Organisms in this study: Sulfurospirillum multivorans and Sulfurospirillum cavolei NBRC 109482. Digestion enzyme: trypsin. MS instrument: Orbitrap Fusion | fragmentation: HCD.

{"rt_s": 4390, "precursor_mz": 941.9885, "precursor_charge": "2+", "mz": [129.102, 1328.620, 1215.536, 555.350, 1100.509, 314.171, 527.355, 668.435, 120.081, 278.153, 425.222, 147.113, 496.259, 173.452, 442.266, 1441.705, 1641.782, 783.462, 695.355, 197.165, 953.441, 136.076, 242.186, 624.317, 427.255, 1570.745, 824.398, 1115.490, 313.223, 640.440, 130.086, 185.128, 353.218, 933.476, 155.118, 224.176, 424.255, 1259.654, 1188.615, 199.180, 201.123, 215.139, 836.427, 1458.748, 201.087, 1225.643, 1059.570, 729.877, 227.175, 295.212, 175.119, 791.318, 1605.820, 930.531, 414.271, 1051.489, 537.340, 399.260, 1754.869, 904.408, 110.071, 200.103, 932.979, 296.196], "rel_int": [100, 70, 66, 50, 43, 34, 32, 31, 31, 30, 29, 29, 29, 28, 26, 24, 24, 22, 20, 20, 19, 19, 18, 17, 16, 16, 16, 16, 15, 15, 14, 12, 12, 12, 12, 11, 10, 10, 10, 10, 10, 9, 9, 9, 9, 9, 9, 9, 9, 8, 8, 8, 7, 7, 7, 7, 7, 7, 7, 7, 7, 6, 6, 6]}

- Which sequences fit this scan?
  {"KLAEIIDFEEAQAFMK": "very high, 99%"}

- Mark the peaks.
  120.081: F immonium, 129.102: y1-18, 130.086: y1-17, 147.113: y1, 185.128: internal LA, 199.180: internal II-28, 200.103: internal AQ, 201.087: internal AE, 224.176: b2-18, 227.175: internal II, 242.186: b2, 278.153: y2, 295.212: b3-18, 296.196: b3-17, 313.223: b3, 314.171: internal LAE, 414.271: a4, 424.255: b4-18, 425.222: y3, 427.255: internal LAEI, 442.266: b4, 496.259: y4, 527.355: a5, 537.340: b5-18, 555.350: b5, 624.317: y5, 640.440: a6, 668.435: b6, 695.355: y6, 729.877: b13^2+, 783.462: b7, 824.398: y7, 930.531: b8, 932.979: prec-18^2+, 933.476: prec-17^2+, 953.441: y8, 1059.570: b9, 1100.509: y9, 1188.615: b10, 1215.536: y10, 1259.654: b11, 1328.620: y11, 1441.705: y12, 1458.748: b13, 1570.745: y13, 1605.820: b14, 1641.782: y14, 1754.869: y15

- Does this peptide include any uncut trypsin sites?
  1, after K1.

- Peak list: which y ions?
  y1, y2, y3, y4, y5, y6, y7, y8, y9, y10, y11, y12, y13, y14 and y15.

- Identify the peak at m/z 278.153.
  At m/z 278.153 the ion is y2, which denotes the last 2 residues (MK), charge 1+.

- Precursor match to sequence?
  The mass error is +4.1 ppm, as the calculated m/z is 941.9846.